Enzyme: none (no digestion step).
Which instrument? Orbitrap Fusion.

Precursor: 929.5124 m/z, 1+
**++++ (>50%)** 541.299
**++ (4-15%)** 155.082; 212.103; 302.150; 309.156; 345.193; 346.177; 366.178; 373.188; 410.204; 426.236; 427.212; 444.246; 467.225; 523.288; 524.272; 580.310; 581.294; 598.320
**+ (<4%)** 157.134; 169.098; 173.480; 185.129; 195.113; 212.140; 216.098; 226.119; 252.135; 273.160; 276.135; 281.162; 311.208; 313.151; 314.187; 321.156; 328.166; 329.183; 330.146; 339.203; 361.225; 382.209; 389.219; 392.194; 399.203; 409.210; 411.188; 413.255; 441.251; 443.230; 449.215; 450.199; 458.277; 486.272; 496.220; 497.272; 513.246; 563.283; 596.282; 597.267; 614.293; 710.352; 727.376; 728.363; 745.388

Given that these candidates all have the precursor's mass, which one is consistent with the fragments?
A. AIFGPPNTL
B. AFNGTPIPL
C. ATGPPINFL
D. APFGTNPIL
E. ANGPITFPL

Choose A, AIFGPPNTL. Count of matched b and y ions: 7 for A, 0 for B, 0 for C, 2 for D and 0 for E.

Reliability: 0.99
Peaks accounted for: internal GP (155.082), a2 (157.134), b2 (185.129), internal PP (195.113), internal PN (212.103), internal NT (216.098), internal GPP (252.135), internal FGP (302.150), internal PPN (309.156), internal PNT (313.151), y3-H2O (329.183), a4 (361.225), internal GPPN (366.178), b4 (389.219), internal FGPP (399.203), internal PPNT (410.204), y4-H2O (426.236), y4 (444.246), a5 (458.277), b5 (486.272), y5-H2O (523.288), y5-NH3 (524.272), y5 (541.299), y6-H2O (580.310), y6-NH3 (581.294), y6 (598.320), y7-H2O (727.376), y7-NH3 (728.363), y7 (745.388)